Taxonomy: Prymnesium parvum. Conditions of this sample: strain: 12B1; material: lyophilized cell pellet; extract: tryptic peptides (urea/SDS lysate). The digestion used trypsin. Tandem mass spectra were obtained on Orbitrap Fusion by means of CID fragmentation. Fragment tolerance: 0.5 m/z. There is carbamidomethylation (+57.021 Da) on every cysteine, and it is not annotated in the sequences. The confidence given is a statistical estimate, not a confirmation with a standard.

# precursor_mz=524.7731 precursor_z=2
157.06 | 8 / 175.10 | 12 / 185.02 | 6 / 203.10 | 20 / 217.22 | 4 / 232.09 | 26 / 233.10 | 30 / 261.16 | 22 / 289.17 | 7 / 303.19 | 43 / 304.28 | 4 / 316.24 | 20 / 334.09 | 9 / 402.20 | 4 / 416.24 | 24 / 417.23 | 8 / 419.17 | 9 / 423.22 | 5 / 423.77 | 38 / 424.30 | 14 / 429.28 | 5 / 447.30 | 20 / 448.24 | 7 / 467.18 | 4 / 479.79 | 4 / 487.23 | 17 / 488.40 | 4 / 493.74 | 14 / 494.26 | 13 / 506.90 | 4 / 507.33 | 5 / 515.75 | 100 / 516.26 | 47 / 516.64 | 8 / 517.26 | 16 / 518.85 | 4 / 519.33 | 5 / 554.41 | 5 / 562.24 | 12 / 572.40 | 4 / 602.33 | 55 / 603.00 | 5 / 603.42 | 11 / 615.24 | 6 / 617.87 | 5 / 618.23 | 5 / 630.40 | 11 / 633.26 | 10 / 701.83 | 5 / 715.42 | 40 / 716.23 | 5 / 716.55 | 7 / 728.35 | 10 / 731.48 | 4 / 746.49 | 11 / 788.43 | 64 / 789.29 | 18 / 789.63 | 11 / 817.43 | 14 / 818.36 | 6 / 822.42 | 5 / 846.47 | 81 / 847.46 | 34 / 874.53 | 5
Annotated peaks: 157.06 = y1-H2O, 175.10 = y1 or a2, 185.02 = b2-H2O, 203.10 = b2, 232.09 = y2, 303.19 = y3, 316.24 = b3-H2O, 334.09 = b3, 416.24 = y4, 417.23 = y4 13C, 419.17 = a4, 423.77 = y8^2, 429.28 = b4-H2O, 447.30 = b4, 448.24 = b4 13C, 487.23 = y5, 488.40 = y5 13C, 515.75 = p-H2O^2, 562.24 = b5, 602.33 = y6, 615.24 = b6-H2O, 633.26 = b6, 715.42 = y7, 716.23 = y7 13C, 728.35 = b7-H2O, 746.49 = b7, 817.43 = b8, 818.36 = b8 13C, 846.47 = y8, 847.46 = y8 13C, 874.53 = b9
What it could be:
- TTMLDALAGR	secure, 99%
Precursor error: -6.3 ppm
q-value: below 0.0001
Source protein: ABC transporter domain-containing protein (AB1Y20_010953, A0AB34ITA8)
Residues: 58-67
Organism: Prymnesium parvum
Observed mass: 1047.532 Da